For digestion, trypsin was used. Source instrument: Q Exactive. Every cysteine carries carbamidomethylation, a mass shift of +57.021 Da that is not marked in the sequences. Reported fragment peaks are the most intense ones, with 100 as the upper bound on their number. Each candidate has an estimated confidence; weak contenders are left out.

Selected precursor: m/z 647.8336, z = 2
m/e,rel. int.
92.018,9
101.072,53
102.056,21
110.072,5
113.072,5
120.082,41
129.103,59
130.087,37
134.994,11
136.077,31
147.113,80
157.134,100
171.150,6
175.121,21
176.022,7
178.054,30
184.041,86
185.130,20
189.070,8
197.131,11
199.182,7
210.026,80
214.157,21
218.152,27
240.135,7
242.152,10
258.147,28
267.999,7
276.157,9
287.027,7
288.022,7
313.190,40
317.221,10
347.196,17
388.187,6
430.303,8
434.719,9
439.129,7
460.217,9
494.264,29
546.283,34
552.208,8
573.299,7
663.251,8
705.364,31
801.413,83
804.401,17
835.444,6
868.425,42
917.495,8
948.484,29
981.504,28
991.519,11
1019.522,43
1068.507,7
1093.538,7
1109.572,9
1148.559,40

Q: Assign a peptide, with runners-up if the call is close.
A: {"SRTDLLDFAEK": 0.99}

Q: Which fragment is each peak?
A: 102.056 (Imm-E), 120.082 (Imm-F), 129.103 (y1-H2O), 130.087 (y1-NH3), 147.113 (y1), 258.147 (y2-H2O), 276.157 (y2), 347.196 (y3), 460.217 (b4), 494.264 (y4), 573.299 (b5), 801.413 (b7), 948.484 (b8), 991.519 (a9), 1019.522 (b9), 1148.559 (b10)
Likely co-fragmented peptide: AIQLYCDLVAK (2+, m/z 647.35): 185.130 (b2), 218.152 (y2), 313.190 (b3), 317.221 (y3), 430.303 (y4), 705.364 (y6), 868.425 (y7), 1109.572 (y9)